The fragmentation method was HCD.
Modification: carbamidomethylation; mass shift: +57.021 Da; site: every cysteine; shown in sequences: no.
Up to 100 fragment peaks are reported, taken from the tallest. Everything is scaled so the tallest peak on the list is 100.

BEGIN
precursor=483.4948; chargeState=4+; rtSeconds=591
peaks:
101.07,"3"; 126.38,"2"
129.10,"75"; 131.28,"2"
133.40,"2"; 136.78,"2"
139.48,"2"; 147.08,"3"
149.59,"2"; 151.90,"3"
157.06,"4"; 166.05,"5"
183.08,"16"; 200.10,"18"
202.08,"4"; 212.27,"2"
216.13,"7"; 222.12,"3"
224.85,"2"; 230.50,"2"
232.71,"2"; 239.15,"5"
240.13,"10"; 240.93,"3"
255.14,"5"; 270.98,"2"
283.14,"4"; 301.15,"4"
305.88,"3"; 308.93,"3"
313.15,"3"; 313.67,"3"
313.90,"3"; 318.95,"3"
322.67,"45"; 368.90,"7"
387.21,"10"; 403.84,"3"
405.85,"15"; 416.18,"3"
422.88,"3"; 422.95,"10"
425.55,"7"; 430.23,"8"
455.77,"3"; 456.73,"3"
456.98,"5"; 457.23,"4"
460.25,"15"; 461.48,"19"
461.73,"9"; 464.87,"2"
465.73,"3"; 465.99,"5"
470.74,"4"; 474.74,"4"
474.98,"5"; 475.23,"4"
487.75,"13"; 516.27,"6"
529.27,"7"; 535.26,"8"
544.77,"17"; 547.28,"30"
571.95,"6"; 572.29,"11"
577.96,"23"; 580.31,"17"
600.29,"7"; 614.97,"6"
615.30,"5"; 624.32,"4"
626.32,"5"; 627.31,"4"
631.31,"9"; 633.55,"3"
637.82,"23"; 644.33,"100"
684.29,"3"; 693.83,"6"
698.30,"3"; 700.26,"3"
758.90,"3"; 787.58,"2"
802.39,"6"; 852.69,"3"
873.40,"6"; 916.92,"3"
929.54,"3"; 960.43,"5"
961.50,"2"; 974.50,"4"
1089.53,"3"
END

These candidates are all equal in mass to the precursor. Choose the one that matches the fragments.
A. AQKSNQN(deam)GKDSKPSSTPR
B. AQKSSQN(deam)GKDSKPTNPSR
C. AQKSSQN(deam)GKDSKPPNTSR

A
The b and y ion matches total 15 for A, 5 for B and 5 for C.

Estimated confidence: very strong, 99%
Interpreted peaks:
101.07  imm Q
183.08  b2-NH3
200.10  b2
202.08  int. SN
216.13  int. KS
255.14  y2-NH3
301.15  int. N(deam)GK
322.67  y6++
387.21  y11+++
416.18  int. N(deam)GKD
425.55  y12+++
430.23  y8++
460.25  y4
487.75  y9++
529.27  b5
535.26  y15+++
547.28  y5
577.96  y16+++
580.31  y11++
626.32  y6-H2O
627.31  y6-NH3
637.82  y12++
644.33  y6
802.39  y15++